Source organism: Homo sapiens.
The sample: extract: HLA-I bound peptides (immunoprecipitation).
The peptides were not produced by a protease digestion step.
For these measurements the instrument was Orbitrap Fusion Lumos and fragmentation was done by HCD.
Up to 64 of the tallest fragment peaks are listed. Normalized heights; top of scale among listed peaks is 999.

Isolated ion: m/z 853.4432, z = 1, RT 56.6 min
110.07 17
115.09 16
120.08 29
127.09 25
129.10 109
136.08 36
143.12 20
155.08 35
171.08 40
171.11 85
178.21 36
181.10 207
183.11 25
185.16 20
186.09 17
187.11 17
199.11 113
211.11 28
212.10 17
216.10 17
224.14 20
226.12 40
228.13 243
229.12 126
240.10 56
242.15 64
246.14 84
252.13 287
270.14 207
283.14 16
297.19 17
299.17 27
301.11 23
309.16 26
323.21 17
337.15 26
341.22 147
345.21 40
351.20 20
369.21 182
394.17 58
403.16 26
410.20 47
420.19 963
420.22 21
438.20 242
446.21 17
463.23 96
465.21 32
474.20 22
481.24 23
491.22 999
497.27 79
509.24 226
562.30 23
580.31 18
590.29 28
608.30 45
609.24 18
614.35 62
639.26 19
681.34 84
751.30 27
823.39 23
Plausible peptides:
1) [-17.0265]-QQPTAVQV 0.99
Monoisotopic mass: 852.4341 Da
Error: +2.1 ppm
Intensity explained: 76%
Bond coverage: 5 of 7
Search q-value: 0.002
Protein match: Nuclear transcription factor Y subunit gamma (NFYC, Q13952)
Residues: 150-157
Precursor neutral mass: 852.436 Da
Order not shown by the fragments: Q1-Q2, Q7-V8
Fragment assignments:
110.07 17 none
115.09 16 none
120.08 29 none
127.09 25 none
129.10 109 none
136.08 36 none
143.12 20 int. AV-CO
155.08 35 none
171.08 40 none
171.11 85 int. AV
178.21 36 none
181.10 207 int. PT-H2O
183.11 25 none
185.16 20 none
186.09 17 none
187.11 17 none
199.11 113 int. PT
211.11 28 none
212.10 17 a2
216.10 17 none
224.14 20 none
226.12 40 int. QP
228.13 243 y2-H2O
229.12 126 none
240.10 56 b2
242.15 64 none
246.14 84 y2
252.13 287 int. PTA-H2O
270.14 207 int. PTA
283.14 16 none
297.19 17 none
299.17 27 int. AVQ
301.11 23 none
309.16 26 a3
323.21 17 none
337.15 26 b3
341.22 147 none
345.21 40 y3
351.20 20 none
369.21 182 int. PTAV
394.17 58 none
403.16 26 none
410.20 47 a4
420.19 963 b4-H2O
420.22 21 none
438.20 242 b4
446.21 17 none
463.23 96 none
465.21 32 none
474.20 22 none
481.24 23 a5
491.22 999 b5-H2O
497.27 79 int. PTAVQ
509.24 226 b5
562.30 23 none
580.31 18 a6
590.29 28 b6-H2O
608.30 45 b6
609.24 18 none
614.35 62 y6
639.26 19 none
681.34 84 none
751.30 27 none
823.39 23 none